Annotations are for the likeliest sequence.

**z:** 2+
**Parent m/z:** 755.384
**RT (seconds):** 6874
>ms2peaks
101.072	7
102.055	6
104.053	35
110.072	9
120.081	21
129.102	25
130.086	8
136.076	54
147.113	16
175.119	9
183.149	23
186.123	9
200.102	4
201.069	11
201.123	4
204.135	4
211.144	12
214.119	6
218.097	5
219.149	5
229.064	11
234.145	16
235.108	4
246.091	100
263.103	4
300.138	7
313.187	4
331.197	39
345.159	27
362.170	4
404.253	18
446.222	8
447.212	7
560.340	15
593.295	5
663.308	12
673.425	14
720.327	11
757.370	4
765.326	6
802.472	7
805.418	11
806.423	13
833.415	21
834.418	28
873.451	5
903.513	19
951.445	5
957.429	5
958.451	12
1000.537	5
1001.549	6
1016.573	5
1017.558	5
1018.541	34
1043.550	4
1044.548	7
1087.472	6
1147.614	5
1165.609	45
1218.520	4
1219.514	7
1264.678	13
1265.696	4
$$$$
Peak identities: y1+ +K 147.113, y2+ +S 234.145, y4+ +GL 404.253, y5+ +K(+27.99) 560.340, y6+ +L 673.425, y7+ +E 802.472, y8+ +T 903.513, y9+ +D 1018.541, y10+ +F 1165.609, y11+ +V 1264.678, b2+ +MN 246.091, b3+ +V 345.159, y1-H2O+ 129.102, y1-NH3+ 130.086, y9-H2O+ 1000.537, b2-NH3+ 229.064, a2+ 218.097, internal NV-CO 186.123, internal LS 201.123, internal NV 214.119, internal FD-CO 235.108, internal FD 263.103, internal VFD 362.170, immonium E 102.055, immonium M 104.053, immonium F 120.081
Proposed sequence: MNVFDTELK(+27.99)GLSK
Posterior probability: 0.90
Not ruled out: none in contention
Formula: C66H108N16O22S
Share of listed intensity explained: 55%
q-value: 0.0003
Source protein: Sarcoplasmic/endoplasmic reticulum calcium ATPase 2 (Atp2a2, O55143)
Residues: 452-464

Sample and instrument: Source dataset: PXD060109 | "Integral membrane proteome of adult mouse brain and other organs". Species of origin: Mus musculus. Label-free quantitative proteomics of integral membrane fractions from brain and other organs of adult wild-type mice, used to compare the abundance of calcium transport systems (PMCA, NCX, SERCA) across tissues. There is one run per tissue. Experimental condition: genotype: wild type; material: heart; extract: integral membrane fraction (carbonate-extracted); time: adult. Digestion was done with trypsin.